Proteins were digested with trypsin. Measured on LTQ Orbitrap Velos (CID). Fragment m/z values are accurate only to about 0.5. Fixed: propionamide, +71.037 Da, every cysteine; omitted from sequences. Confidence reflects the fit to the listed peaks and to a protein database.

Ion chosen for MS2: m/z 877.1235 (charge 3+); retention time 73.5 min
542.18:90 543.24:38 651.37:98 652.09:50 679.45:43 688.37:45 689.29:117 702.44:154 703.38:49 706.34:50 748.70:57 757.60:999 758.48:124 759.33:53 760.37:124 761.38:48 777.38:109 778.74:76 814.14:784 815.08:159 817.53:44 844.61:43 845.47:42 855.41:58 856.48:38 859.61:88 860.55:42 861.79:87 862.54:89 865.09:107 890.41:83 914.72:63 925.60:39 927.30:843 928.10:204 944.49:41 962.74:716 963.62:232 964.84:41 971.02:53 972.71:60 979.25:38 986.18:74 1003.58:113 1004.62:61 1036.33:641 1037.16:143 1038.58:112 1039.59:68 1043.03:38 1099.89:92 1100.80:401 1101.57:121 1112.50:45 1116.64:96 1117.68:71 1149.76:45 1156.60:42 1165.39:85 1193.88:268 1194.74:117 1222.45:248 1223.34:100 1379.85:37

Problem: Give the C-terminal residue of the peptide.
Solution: Lysine, K.

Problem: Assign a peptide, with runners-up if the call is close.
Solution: WGGEEFAIILPDTNRIDGLAVTNK [99%]

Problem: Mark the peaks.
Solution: y12^2 (651.37) | b6-H2O (688.37) | y7 (702.44) | y7 13C (703.38) | b6 (706.34) | y14^2 (757.60) | b7 (777.38) | y15^2 (814.14) | y8 (817.53) | b8 (890.41) | y17^2 (927.30) | y18^2 (962.74) | b9 (1003.58) | b9 13C (1004.62) | y19^2 (1036.33) | y20^2 (1100.80) | b10 (1116.64) | b10 13C (1117.68) | y21^2 (1165.39) | y22^2 (1193.88) | y23^2 (1222.45)

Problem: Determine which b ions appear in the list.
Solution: b6, b7, b8, b9 and b10.

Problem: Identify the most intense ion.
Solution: Assignment for m/z 757.60: y14^2, i.e. the last 14 residues (PDTNRIDGLAVTNK), charge 2+.